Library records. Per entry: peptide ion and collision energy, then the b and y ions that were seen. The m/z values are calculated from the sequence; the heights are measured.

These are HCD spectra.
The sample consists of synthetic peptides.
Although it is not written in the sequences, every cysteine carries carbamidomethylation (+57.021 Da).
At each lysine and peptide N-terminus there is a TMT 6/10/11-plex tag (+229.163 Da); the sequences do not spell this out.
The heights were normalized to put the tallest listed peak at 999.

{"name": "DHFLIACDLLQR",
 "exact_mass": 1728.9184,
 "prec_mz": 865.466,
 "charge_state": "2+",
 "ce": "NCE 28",
 "mz": [175.119, 303.178, 345.197, 416.262, 463.768, 482.256, 529.346, 601.297, 629.324, 644.373, 657.839, 693.372, 742.409, 778.411, 804.403, 855.493, 875.440, 926.530, 988.524, 1086.560, 1101.609, 1201.587, 1248.677, 1314.671, 1385.736, 1427.755],
 "I": [460, 80, 859, 60, 90, 589, 999, 539, 599, 100, 130, 70, 649, 30, 160, 430, 529, 200, 529, 50, 579, 460, 430, 100, 709, 90],
 "ann": ["y1", "y2", "b1", "y3", "b6(2+)", "b2", "y4", "b8(2+)", "b3", "y5", "b9(2+)", "y11(2+)", "b4", "b11(2+)", "y6", "b5", "y7", "b6", "y8", "b7", "y9", "b8", "y10", "b9", "y11", "b10"]}

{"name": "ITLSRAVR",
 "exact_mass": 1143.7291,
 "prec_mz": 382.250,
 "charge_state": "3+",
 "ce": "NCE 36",
 "mz": [175.119, 251.166, 274.187, 294.682, 343.254, 345.224, 351.224, 400.763, 401.748, 436.282, 444.302, 485.816, 501.326, 557.386, 588.358, 644.418, 701.442, 802.489],
 "I": [859, 50, 150, 50, 649, 480, 80, 370, 340, 130, 999, 140, 20, 230, 30, 90, 30, 80],
 "ann": ["y1", "y4(2+)", "y2", "y5(2+)", "b1", "y3", "y6(2+)", "b5(2+)", "y7(2+)", "b6(2+)", "b2", "b7(2+)", "y4", "b3", "y5", "b4", "y6", "y7"]}

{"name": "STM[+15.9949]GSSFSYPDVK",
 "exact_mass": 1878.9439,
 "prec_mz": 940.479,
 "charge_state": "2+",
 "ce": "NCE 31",
 "mz": [317.202, 376.276, 418.250, 475.344, 565.285, 687.424, 709.339, 850.487, 937.519, 943.439, 1030.471, 1084.588, 1171.620, 1193.535, 1315.673, 1405.614, 1504.683],
 "I": [50, 380, 110, 999, 30, 559, 50, 100, 130, 40, 40, 90, 40, 190, 30, 400, 40],
 "ann": ["b1", "y1", "b2", "y2", "b3", "y4", "b5", "y5", "y6", "b7", "b8", "y7", "y8", "b9", "y10", "b11", "b12"]}

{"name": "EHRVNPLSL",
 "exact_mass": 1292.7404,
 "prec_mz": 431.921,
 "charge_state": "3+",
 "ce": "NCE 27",
 "mz": [110.071, 132.102, 219.134, 326.690, 359.213, 376.224, 433.246, 481.772, 538.314, 581.830],
 "I": [20, 170, 220, 10, 20, 10, 999, 140, 619, 440],
 "ann": ["imm H", "y1", "y2", "b3(2+)", "b1", "b4(2+)", "b5(2+)", "b6(2+)", "b7(2+)", "b8(2+)"]}

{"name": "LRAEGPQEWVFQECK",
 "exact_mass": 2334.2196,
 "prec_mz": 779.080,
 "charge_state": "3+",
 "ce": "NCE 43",
 "mz": [250.181, 268.657, 285.700, 343.254, 350.221, 376.276, 378.732, 427.258, 491.288, 499.355, 520.276, 536.306, 555.809, 570.393, 648.849, 665.349, 698.383, 699.435, 756.457, 771.917, 793.408, 853.509, 940.476, 981.568, 1039.544, 1110.610, 1296.690],
 "I": [100, 60, 30, 290, 220, 709, 150, 300, 729, 110, 20, 659, 999, 40, 160, 390, 60, 210, 80, 20, 150, 40, 170, 100, 50, 280, 20],
 "ann": ["b2(2+)", "y2(2+)", "b3(2+)", "b1", "b4(2+)", "y1", "b5(2+)", "b6(2+)", "b7(2+)", "b2", "y6(2+)", "y2", "b8(2+)", "b3", "b9(2+)", "y3", "b10(2+)", "b4", "b5", "b11(2+)", "y4", "b6", "y5", "b7", "y6", "b8", "b9"]}